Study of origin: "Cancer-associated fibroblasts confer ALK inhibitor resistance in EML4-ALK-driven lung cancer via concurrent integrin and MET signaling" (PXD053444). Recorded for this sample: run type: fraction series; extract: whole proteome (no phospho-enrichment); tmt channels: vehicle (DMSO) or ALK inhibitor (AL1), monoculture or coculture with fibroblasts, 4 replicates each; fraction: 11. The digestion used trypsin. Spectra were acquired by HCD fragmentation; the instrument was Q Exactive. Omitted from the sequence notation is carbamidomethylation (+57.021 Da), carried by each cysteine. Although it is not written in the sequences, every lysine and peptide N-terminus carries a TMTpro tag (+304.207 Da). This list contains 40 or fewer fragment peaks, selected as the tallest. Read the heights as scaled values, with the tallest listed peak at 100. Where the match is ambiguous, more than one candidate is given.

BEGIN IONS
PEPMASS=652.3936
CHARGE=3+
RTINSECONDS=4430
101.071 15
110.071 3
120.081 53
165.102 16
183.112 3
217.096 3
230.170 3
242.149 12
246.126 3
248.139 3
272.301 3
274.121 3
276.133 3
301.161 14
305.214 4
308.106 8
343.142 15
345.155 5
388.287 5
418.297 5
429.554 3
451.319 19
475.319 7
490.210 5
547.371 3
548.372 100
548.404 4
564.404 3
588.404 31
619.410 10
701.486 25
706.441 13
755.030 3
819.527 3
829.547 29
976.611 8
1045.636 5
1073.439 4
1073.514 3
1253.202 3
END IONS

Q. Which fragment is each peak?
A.
451.319: y1 +K
548.372: y2 +P
619.410: y3 +A
706.441: y4 +S
819.527: y5 +L
418.297: b1 +I
475.319: b2 +G
588.404: b3 +L
701.486: b4 +I
829.547: b5 +Q
976.611: b6 +F
242.149: internal IQ
246.126: internal CL-28
248.139: internal QF-28
274.121: internal CL
276.133: internal QF
308.106: internal FC
101.071: imm Q
120.081: imm F
305.214: cleaved tag

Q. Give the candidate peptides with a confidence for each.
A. IGLIQFCLSAPK (99%)

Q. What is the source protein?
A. T-complex protein 1 subunit delta (CCT4, P50991), residues 246 to 257.